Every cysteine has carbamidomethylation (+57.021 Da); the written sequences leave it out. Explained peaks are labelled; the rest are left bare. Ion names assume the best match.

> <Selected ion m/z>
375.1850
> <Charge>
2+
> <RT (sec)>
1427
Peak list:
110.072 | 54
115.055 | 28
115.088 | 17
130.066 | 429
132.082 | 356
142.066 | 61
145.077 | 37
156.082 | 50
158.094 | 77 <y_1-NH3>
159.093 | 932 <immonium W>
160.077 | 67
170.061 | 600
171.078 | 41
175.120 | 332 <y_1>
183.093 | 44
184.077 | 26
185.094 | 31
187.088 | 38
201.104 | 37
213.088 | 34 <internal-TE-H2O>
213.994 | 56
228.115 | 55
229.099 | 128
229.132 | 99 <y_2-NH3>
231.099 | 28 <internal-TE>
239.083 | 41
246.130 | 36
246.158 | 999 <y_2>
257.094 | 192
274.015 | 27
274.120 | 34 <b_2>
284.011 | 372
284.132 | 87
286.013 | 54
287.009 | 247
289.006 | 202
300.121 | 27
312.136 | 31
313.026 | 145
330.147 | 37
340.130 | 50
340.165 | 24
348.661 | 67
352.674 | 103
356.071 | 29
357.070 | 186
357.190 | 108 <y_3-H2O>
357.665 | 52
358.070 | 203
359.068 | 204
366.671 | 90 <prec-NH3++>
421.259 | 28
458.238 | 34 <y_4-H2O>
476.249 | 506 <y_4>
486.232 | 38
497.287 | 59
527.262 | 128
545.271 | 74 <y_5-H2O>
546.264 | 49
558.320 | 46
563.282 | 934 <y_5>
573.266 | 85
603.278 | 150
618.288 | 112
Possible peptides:
  WSTEAR: 0.90
Formula: C32H48N10O11
Theoretical neutral mass: 748.3504 Da
Mass error: +6.7 ppm
Source protein: Insulin-like 3 (INSL3, P51460)
Position in protein: 51-56
Observed mass: 748.355 Da
Order not fixed by the main ion series: T3-E4

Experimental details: Organism of origin: Homo sapiens. Cleaved with trypsin. Fragmented by HCD.